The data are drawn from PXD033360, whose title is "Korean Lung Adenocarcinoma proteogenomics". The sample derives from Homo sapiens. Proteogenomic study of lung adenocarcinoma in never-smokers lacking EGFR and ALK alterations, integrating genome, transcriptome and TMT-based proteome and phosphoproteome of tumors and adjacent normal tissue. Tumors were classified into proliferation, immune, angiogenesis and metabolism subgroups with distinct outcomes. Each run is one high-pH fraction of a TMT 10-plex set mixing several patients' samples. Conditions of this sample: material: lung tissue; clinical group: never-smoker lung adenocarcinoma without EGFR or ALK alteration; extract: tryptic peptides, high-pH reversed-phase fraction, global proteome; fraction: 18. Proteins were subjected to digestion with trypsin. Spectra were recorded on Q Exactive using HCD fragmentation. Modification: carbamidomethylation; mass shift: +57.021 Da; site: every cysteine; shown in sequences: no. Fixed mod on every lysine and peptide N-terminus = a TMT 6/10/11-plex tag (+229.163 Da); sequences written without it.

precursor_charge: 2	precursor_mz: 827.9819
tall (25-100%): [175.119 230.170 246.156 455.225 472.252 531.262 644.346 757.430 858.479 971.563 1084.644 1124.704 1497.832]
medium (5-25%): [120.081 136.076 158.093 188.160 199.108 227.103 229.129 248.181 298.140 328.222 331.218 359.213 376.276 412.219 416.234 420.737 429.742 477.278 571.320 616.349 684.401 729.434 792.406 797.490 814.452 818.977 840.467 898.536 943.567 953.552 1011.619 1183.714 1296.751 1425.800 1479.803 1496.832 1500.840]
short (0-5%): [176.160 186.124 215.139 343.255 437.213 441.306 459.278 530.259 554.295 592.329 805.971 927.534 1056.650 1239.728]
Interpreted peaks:
y1 175.12
y2 246.16
y4 472.25
y5 571.32
y6 684.40
y7 797.49
y8 898.54
y9 1011.62
y10 1124.70
y11 1239.73
y12 1296.75
b1 359.21
b2 416.23
b3 531.26
b4 644.35
b5 757.43
b6 858.48
b7 971.56
b8 1084.64
b9 1183.71
y1-NH3 158.09
y2-NH3 229.13
y4-NH3 455.23
y5-NH3 554.30
b6-H2O 840.47
b7-H2O 953.55
a1 331.22
a4 616.35
a5 729.43
a7 943.57
a8 1056.65
parent-H2O²⁺ 818.98
internal PE-CO 199.11
internal IT 215.14
internal PE 227.10
internal PEA 298.14
internal LIT 328.22
internal LITL 441.31
cleaved tag 230.17
Shortlist: {"EGDLITLLVPEAR": "99%"}
Mods: only the fixed ones
Chemical formula: C71[13C]4H128N17[15N]O23
Monoisotopic mass: 1653.9504 Da
Intensity explained: 78%
Bond coverage: 11 of 12
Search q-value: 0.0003
Source protein: BAR/IMD domain-containing adapter protein 2 (BAIAP2, Q9UQB8)
Location: 398-410
Neutral mass: 1653.949 Da
Order taken from the database: P10-E11